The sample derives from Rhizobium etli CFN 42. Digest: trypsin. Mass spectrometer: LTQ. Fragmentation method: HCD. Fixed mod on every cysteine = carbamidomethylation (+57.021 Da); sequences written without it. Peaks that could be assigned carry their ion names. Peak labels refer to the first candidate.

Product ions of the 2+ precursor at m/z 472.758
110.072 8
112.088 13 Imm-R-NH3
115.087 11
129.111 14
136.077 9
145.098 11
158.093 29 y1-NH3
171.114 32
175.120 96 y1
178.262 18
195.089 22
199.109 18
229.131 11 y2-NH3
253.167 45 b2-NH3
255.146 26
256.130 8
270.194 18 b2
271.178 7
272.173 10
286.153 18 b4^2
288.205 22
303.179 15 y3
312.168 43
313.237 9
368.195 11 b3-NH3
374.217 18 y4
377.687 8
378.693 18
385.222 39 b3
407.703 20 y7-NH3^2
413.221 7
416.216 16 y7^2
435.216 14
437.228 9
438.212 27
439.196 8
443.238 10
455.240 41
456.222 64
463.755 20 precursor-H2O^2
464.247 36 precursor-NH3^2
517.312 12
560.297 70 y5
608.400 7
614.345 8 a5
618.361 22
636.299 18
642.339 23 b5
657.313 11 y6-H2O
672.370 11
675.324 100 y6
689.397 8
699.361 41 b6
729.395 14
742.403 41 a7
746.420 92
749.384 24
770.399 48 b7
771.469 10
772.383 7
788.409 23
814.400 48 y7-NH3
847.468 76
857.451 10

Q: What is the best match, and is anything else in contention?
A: IRDWAGAR (near certain)

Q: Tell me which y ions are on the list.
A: y1, y3, y4, y5, y6 and y7.